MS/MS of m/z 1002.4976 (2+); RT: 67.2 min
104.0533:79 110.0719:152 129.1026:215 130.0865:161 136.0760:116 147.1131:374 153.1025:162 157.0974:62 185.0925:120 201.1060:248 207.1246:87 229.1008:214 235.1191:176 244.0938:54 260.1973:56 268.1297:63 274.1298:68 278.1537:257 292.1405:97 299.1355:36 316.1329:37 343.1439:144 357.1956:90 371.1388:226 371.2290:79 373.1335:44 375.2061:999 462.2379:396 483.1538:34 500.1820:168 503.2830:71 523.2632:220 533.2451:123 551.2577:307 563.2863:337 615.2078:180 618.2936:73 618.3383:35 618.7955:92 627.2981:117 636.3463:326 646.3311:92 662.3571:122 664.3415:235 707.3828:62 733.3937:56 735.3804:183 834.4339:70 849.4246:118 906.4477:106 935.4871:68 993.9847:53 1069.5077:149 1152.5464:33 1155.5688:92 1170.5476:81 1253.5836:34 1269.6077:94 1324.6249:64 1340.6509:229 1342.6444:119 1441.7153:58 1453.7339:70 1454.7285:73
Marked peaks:
  147.1131 y1+ +K
  278.1537 y2+ +M
  375.2061 y3+ +P
  462.2379 y4+ +S
  563.2863 y5+ +T
  662.3571 y6+ +V
  733.3937 y7+ +A
  834.4339 y8+ +T
  935.4871 y9+ +T
  1155.5688 y11+ +GY
  1269.6077 y12+ +N
  1340.6509 y13+ +A
  1453.7339 y14+ +L
  551.2577 b6+
  664.3415 b7+ +L
  735.3804 b8+ +A
  849.4246 b9+ +N
  906.4477 b10+ +G
  1069.5077 b11+ +Y
  1170.5476 b12+ +T
  1342.6444 b14+ +TA
  1441.7153 b15+ +V
  129.1026 y1-H2O+
  130.0865 y1-NH3+
  357.1956 y3-H2O+
  299.1355 b4-H2O+
  533.2451 b6-H2O+
  646.3311 b7-H2O+
  1152.5464 b12-H2O+
  1253.5836 b13-H2O+
  627.2981 b13-H2O++
  1324.6249 b14-H2O+
  523.2632 a6+
  636.3463 a7+
  707.3828 a8+
  993.9847 p-NH3++
  157.0974 internal-SP-CO
  185.0925 internal-SP
  201.1060 internal-PM-CO
  207.1246 internal-PH-CO
  229.1008 internal-PM
  235.1191 internal-PH
  292.1405 internal-GPH
  316.1329 internal-SPM
  104.0533 immonium M
  110.0719 immonium H
  136.0760 immonium Y
  1454.7285 y14+ 13C
First choice: ASTGPHLANGYTTAVTSPMK
ID confidence: 0.99
Also possible: n/a
Modifications: none | Elemental formula: C86H138N24O29S | Precursor mass error: +1.2 ppm | Source protein: Mitotic interactor and substrate of PLK1 (Misp, Q9D279) | Residues: 204-223 | Protein's organism: Mus musculus

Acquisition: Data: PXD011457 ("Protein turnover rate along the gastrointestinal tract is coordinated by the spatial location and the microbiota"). Species of origin: Mus musculus. Sample conditions: fraction: SAX fraction pH 11. For digestion, trypsin was used. Fragmentation type: HCD.